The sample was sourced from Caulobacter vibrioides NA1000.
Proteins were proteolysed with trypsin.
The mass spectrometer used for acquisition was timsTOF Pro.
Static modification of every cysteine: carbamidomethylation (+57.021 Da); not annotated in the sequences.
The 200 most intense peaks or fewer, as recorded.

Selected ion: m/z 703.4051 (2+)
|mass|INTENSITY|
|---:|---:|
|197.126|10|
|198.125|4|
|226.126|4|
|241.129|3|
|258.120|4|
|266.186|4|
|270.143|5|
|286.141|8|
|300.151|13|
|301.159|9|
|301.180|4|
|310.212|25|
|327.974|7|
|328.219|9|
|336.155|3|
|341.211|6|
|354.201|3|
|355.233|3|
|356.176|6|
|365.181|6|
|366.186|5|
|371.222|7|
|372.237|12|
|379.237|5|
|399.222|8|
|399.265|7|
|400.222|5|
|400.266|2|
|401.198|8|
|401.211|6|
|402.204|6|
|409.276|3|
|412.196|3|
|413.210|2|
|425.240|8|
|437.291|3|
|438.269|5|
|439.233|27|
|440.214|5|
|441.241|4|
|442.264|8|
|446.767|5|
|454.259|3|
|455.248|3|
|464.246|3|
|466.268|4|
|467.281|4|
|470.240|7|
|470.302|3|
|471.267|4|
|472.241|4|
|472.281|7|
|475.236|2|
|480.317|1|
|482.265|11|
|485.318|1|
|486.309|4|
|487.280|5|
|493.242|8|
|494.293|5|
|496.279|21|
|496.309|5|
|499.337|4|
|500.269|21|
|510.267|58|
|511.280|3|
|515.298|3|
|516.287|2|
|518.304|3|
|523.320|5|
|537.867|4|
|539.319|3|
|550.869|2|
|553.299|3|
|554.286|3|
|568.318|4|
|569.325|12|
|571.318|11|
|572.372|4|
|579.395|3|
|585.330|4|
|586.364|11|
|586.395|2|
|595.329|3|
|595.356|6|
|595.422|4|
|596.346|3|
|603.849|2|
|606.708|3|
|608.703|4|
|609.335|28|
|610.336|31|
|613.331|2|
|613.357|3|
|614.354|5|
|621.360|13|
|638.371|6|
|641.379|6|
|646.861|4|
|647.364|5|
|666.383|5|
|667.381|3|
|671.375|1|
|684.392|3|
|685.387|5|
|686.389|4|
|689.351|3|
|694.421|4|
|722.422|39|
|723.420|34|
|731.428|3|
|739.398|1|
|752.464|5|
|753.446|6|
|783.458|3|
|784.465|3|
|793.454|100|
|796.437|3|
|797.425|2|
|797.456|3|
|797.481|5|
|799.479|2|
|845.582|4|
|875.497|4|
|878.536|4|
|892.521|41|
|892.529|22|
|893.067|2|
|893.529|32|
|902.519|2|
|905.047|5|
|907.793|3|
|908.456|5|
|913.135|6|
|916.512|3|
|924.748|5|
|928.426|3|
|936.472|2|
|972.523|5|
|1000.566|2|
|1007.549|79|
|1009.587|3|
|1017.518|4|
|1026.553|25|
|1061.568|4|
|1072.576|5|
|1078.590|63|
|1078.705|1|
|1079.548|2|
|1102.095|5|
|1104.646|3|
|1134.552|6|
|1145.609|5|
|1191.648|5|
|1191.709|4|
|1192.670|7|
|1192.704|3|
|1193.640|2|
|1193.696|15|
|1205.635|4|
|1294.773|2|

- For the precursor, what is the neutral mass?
  The expression (m/z − 1.00728) × 2 evaluates to 1404.796 Da.

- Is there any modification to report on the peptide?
  Nope.

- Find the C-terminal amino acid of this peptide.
  That is arginine (R).

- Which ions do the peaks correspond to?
  b2-H2O	197.126
int(ADV)	286.141
b3-H2O	310.212
b3	328.219
int(AYT)	336.155
int(ALVA)	355.233
int(LADV)	399.222
b4	399.265
b4 M+1	400.266
y3	439.233
y8++	446.767
y4-NH3	493.242
b5-H2O	496.279
y4	510.267
b6-H2O	595.356
y11++	596.346
y5	609.335
b6	613.357
y12++	646.861
y12++ M+1	647.364
b7-H2O	666.383
b7-H2O M+1	667.381
b7	684.392
y6	722.422
y6 M+1	723.420
y7	793.454
b8	797.481
y8-NH3	875.497
b9-H2O	878.536
y8	892.529
y9	1007.549
y10-NH3	1061.568
y10	1078.590

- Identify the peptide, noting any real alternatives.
  LTLADVALVAYTR
How sure: near certain, 99%

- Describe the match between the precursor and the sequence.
  The calculated value is m/z 703.4061, and the resulting error is -1.4 ppm.

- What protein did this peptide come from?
  Glutathione S-transferase (CCNA_01182, A0A0H3C5T7), residues 156 to 168.

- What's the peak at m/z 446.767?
  The signal at m/z 446.767 corresponds to y8++, namely the last 8 residues (VALVAYTR), charge 2+.

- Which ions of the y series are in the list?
  y3, y4, y5, y6, y7, y8, y9, y10, y11 and y12.